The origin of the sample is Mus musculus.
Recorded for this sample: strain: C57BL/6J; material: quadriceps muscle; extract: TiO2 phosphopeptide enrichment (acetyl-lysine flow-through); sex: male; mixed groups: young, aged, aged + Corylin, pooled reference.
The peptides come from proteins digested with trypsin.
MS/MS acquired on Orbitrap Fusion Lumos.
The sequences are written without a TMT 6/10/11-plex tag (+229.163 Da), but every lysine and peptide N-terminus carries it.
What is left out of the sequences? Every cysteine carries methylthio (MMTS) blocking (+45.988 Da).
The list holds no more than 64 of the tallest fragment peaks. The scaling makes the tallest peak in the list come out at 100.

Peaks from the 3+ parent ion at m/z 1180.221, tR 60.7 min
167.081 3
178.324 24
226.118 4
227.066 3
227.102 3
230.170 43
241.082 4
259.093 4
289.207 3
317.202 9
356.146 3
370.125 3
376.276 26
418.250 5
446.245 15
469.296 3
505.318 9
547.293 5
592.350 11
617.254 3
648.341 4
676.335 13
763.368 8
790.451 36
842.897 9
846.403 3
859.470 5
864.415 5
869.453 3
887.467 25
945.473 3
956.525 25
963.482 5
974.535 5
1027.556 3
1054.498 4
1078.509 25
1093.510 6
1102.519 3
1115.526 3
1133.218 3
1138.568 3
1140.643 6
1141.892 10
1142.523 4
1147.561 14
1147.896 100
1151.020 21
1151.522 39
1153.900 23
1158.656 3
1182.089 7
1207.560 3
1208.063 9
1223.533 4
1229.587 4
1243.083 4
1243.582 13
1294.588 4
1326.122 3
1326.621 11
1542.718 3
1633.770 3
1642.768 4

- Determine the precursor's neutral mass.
  From (m/z − 1.00728) × 3 we get 3537.641 Da.

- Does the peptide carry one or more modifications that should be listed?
  Yes. To report: phosphorylation on S22.

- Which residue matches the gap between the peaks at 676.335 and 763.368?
  Subtraction gives 87.033, which matches the residue mass of serine (S) (87.032).

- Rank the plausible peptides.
  SETESTVDSEFSRPQFEDLAPS[Phospho]PTSEK
Match probability: 0.99
Close rivals: none close

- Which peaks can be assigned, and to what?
  226.118 internal PQ
230.170 tag ion
289.207 a1+
317.202 b1+
376.276 y1+
418.250 a2+
446.245 b2+
505.318 y2+
547.293 b3+
592.350 y3+
617.254 internal PQFED
648.341 a4+
676.335 b4+
763.368 b5+
790.451 y5+
842.897 b13++
846.403 b6-H2O+
859.470 y6-H3PO4+
864.415 b6+
945.473 b7-H2O+
956.525 y7-H3PO4+
963.482 b7+
1027.556 y8-H3PO4+
1054.498 y7+
1078.509 b8+
1093.510 b17++
1138.568 y18-H3PO4++
1140.643 y9-H3PO4+
1147.561 parent-H3PO4+++
1151.020 b18++
1151.522 b18++ isotope
1182.089 y19-H3PO4++
1207.560 b19++
1208.063 b19++ isotope
1243.083 b20++
1294.588 b10+
1326.122 b22-H3PO4++